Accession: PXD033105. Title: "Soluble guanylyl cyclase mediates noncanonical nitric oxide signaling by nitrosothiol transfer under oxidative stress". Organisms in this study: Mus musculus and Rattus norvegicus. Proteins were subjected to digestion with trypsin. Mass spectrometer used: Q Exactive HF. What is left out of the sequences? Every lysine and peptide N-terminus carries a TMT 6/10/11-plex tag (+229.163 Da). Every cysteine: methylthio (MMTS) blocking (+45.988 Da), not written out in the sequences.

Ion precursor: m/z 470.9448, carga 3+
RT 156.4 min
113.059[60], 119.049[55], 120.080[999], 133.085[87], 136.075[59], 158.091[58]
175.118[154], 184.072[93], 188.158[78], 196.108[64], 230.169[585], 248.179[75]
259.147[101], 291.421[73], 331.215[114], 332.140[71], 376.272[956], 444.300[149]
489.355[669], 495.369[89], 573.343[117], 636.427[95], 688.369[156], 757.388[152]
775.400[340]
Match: TLEDSFLK, near certain, 99%
Chemical formula: C59[13C]8H109N11[15N]2O19
Error: -3.3 ppm
Backbone bonds with an ion: 7 of 7
Stretches of unproven order: none
Fragment ions: 120.08 = immonium F, 230.17 = intact tag, 331.22 = b1+, 376.27 = y1+, 444.30 = b2+, 489.36 = y2+, 573.34 = b3+, 636.43 = y3+, 688.37 = b4+, 757.39 = b5-H2O+, 775.40 = b5+